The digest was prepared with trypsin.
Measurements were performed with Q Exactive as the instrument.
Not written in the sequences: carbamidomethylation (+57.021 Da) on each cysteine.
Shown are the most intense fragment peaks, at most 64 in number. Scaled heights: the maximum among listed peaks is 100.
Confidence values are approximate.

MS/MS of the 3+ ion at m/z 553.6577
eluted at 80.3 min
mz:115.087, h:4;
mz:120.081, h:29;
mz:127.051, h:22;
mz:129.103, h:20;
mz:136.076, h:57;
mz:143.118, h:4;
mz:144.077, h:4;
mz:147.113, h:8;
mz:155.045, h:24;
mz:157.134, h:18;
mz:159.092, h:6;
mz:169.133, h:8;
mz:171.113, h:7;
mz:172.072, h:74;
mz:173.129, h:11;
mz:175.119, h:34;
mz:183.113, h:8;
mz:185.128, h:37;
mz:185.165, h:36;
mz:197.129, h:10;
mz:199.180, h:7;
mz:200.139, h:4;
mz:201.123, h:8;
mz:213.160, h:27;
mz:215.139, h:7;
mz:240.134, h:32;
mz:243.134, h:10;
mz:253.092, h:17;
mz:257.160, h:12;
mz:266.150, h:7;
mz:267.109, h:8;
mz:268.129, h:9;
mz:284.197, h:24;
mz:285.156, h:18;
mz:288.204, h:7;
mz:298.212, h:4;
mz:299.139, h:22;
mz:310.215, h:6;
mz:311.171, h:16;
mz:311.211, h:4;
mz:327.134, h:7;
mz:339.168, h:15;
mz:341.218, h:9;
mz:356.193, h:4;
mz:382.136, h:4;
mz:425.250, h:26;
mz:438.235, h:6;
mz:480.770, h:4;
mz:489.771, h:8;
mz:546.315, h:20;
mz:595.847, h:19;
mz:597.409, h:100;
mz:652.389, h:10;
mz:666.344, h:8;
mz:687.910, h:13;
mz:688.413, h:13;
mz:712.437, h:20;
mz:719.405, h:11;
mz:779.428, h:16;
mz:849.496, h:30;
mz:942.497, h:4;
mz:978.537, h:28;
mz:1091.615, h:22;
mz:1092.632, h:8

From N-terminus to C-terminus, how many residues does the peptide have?
A total of 15 residues.

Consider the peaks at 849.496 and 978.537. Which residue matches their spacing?
Peak-to-peak difference 129.041; matches glutamate (E), residue mass 129.043.

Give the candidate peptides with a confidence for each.
1. GNIALVIEHDPLVIR: 99%

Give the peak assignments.
- 175.119: y1
- 288.204: y2
- 597.409: y5
- 712.437: y6
- 849.496: y7
- 425.250: y7²⁺
- 978.537: y8
- 489.771: y8²⁺
- 1091.615: y9
- 546.315: y9²⁺
- 595.847: y10²⁺
- 652.389: y11²⁺
- 687.910: y12²⁺
- 172.072: b2
- 285.156: b3
- 356.193: b4
- 480.770: y8-H2O²⁺
- 155.045: b2-NH3
- 268.129: b3-NH3
- 339.168: b4-NH3
- 144.077: a2
- 257.160: a3
- 157.134: internal-IA-CO
- 185.128: internal-IA
- 185.165: internal-LV-CO
- 213.160: internal-LV
- 215.139: internal-IE-CO
- 243.134: internal-IE
- 253.092: internal-HD
- 267.109: internal-EH
- 284.197: internal-ALV
- 298.212: internal-IAL
- 310.215: internal-PLV
- 382.136: internal-EHD
- 688.413: y12²⁺ iso1

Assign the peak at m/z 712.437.
m/z 712.437 is y6: the last 6 residues (DPLVIR), charge 1+.

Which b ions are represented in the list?
b2, b3 and b4.

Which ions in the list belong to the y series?
y1, y2, y5, y6, y7, y8, y9, y10, y11 and y12.